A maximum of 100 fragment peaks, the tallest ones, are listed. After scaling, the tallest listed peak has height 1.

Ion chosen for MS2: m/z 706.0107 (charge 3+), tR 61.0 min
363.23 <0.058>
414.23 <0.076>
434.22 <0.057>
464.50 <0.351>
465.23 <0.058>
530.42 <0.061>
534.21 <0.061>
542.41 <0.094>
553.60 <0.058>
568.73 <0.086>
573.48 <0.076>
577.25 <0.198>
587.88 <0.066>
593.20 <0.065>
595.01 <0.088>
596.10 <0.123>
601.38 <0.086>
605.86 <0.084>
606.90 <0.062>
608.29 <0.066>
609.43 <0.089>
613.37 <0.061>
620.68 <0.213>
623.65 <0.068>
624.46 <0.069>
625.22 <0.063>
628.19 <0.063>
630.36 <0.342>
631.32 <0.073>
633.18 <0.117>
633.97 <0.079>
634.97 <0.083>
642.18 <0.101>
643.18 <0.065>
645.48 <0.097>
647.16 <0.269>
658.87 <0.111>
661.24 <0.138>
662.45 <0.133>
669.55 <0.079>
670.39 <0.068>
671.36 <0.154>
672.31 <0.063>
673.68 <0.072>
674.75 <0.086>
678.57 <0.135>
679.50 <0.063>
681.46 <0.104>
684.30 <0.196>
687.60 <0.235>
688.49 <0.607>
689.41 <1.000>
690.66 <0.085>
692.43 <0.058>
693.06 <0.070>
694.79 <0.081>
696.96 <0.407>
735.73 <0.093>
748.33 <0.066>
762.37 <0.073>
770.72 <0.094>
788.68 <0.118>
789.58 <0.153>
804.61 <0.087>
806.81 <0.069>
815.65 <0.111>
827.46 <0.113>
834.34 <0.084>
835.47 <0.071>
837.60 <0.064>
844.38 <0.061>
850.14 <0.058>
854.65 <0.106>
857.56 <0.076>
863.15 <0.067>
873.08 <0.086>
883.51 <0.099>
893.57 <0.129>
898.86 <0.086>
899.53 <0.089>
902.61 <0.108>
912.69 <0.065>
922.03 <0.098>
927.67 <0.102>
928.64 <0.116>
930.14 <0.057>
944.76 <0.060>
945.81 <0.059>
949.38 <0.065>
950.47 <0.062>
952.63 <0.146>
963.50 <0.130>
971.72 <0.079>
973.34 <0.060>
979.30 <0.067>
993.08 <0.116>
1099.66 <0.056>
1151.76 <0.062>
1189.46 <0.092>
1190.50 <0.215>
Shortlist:
#1 LADIEEYEPEPSLGNGGLGR	0.90
Elemental formula: C91H142N24O34
Calculated monoisotopic mass: 2115.0120 Da
Precursor error: -0.8 ppm
Share of listed intensity explained: 21%
Bonds covered: 8 of 19
From protein: Alpha-1,4 glucan phosphorylase (SAMN02745229_03472, A0A1M6D8T3)
Residues: 99-118
Measured neutral mass: 2115.010 Da
Order taken from the database: L1-E5, P9-E10, P11-S12, N15-R20
Ions assigned: y(6) (573.48), y(7) (630.36), y(10) (927.67), y(10)²⁺ (464.50), y(12)²⁺ (577.25), y(13)²⁺ (642.18), b(5) (542.41), b(6) (671.36), b(7) (834.34), b(8) (963.50), b(10) (1189.46), b(12)²⁺ (687.60), y(7)-NH3 (613.37), b(11)-H2O²⁺ (634.97), b(12)-H2O²⁺ (678.57), y(7) 13C (631.32), b(6) 13C (672.31)

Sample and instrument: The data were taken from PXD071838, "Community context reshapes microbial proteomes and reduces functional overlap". Protein digestion was performed with trypsin. Dissociation method: CID. The fragment scans are low resolution (about ±0.5 m/z).